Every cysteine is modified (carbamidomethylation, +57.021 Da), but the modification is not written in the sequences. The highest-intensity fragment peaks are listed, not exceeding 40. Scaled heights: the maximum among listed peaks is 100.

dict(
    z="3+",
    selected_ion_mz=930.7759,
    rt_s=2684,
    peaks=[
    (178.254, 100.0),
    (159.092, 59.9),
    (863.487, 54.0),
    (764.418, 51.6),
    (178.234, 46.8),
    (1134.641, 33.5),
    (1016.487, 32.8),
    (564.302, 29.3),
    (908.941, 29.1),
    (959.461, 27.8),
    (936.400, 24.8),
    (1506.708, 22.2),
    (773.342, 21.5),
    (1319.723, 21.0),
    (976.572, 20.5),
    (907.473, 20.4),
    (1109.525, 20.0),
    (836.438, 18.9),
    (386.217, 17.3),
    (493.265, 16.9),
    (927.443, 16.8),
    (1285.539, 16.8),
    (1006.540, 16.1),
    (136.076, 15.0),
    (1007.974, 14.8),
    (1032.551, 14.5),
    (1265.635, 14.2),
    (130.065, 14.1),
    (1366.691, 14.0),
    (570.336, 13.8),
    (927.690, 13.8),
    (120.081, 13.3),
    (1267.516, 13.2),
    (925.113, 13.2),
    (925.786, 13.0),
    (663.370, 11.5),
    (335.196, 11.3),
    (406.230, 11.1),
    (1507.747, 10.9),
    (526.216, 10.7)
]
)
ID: VSEEEWNTGQTYTCVVAHEALPNR
Probability: 90%
Mods: only the fixed ones
Molecular formula: C119H180N34O42S
Calculated mass: 2789.2715 Da
Share of listed intensity explained: 20%
Taxon: Homo sapiens
Measured neutral mass: 2789.306 Da
Specificity: one end was not made by the enzyme
Residues the ladder does not order: V1-Y12, C14-V15, H18-E19, A20-L21, P22-R24
Fragment ions: 136.076 imm. Y, 159.092 imm. W, 386.217 y3, 570.336 y5, 836.438 y7, 907.473 y8, 1006.540 y9, 1265.635 y11, 1366.691 y12

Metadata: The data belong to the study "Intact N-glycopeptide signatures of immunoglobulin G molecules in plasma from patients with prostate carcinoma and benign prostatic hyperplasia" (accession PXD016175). Taxonomy: Homo sapiens. Experimental condition: material: blood plasma, purified IgG; clinical group: prostate carcinoma; extract: HILIC N-glycopeptide enrichment. Digest: trypsin. Instrument: Orbitrap Fusion Lumos, HCD.